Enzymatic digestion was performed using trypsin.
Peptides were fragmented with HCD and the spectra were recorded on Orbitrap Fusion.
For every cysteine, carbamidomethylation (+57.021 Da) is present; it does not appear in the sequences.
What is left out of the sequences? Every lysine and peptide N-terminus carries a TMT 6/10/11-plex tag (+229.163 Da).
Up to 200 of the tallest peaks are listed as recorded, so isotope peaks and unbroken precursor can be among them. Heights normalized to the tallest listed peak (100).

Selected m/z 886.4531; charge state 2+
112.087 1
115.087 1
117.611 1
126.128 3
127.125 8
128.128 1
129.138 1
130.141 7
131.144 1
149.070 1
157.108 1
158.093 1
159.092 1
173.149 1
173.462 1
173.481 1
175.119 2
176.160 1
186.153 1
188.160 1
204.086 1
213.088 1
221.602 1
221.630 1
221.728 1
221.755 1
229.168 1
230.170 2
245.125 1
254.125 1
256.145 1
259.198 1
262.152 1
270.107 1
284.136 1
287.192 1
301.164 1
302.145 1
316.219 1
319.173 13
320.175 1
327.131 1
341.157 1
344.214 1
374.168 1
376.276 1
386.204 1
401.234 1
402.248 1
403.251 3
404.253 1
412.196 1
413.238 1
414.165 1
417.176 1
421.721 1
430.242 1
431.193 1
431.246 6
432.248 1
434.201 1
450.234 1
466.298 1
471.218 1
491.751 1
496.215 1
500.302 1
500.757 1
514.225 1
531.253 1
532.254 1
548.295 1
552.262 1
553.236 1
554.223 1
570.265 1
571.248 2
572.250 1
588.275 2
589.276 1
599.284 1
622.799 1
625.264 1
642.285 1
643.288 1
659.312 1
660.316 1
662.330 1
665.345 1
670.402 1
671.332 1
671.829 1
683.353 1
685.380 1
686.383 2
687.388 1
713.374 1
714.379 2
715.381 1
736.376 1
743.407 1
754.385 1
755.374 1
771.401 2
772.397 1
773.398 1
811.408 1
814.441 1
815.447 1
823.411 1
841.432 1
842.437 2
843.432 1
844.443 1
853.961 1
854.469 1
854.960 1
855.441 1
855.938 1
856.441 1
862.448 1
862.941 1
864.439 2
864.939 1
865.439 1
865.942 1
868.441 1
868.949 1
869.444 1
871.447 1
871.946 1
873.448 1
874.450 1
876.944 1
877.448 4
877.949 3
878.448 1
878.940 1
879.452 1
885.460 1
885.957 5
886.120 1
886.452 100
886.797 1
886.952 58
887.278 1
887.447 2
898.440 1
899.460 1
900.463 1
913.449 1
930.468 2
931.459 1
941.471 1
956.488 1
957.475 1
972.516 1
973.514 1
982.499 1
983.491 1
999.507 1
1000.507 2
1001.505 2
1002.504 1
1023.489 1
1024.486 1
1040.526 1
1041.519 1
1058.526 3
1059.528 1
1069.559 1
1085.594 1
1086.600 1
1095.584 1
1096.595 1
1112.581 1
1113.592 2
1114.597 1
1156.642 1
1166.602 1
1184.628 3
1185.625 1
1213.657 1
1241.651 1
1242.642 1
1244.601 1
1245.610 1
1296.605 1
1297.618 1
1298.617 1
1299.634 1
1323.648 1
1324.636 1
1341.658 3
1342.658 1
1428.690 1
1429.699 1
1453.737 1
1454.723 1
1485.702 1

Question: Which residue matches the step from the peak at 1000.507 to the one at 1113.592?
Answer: Between the peaks lies a gap of 113.085, matching leucine or isoleucine (L/I), for which the residue mass is 113.084.

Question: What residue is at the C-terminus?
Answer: R = arginine.

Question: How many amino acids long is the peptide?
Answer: The peptide has 17 residues.

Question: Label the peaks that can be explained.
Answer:
112.087  R-NH3 immonium
126.128  tag reporter
127.125  tag reporter
128.128  tag reporter
129.138  tag reporter
130.141  tag reporter
131.144  tag reporter
157.108  y1-H2O
158.093  y1-NH3
159.092  W immonium
175.119  y1
213.088  int PD
230.170  tag ion
245.125  y2-NH3
259.198  a1
262.152  y2
270.107  int GPD
287.192  b1
301.164  y3-H2O
302.145  y3-NH3
316.219  a2
319.173  y3
320.175  y3 13C
327.131  int GPDG
344.214  b2
403.251  a3
404.253  a3 13C
412.196  int PWGA
413.238  b3-H2O
417.176  y4-NH3
431.246  b3
432.248  b3 13C
434.201  y4
514.225  y5-NH3
531.253  y5
532.254  y5 13C
570.265  y6-H2O
571.248  y6-NH3
572.250  y6-NH3 13C
588.275  y6
589.276  y6 13C
642.285  y7-NH3
643.288  y7-NH3 13C
659.312  y7
660.316  y7 13C
662.330  y14-H2O^2
671.332  y14^2
671.829  y14^2 13C
686.383  a5
687.388  a5 13C
714.379  b5
715.381  b5 13C
743.407  a6
754.385  y8-H2O
755.374  y8-NH3
771.401  b6
814.441  a7
815.447  a7 13C
842.437  b7
855.441  y9-H2O
856.441  y9-H2O 13C
873.448  y9
874.450  y9 13C
877.448  prec-H2O^2
877.949  prec-H2O^2 13C
878.448  prec-H2O^2 13C2
886.452  prec^2
886.952  prec^2 13C
887.447  prec^2 13C2
899.460  b8
900.463  b8 13C
930.468  y10
972.516  a9
973.514  a9 13C
982.499  b9-H2O
1000.507  b9
1001.505  b9 13C
1002.504  b9 13C2
1058.526  y12
1059.528  y12 13C
1085.594  a10
1086.600  a10 13C
1095.584  b10-H2O
1096.595  b10-H2O 13C
1113.592  b10
1114.597  b10 13C
1184.628  b11
1185.625  b11 13C
1213.657  a12
1241.651  b12
1244.601  y13
1245.610  y13 13C
1323.648  y14-H2O
1341.658  y14
1342.658  y14 13C
1428.690  y15
1429.699  y15 13C
1453.737  b14
1485.702  y16

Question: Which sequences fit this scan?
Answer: GGSPWGAGTLAGPDGSR
Confidence in the match: 99%

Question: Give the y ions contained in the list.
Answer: y1, y2, y3, y4, y5, y6, y7, y9, y10, y12, y13, y14, y15 and y16.

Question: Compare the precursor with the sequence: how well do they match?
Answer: theoretical_mz=886.4499; error=+3.6 ppm.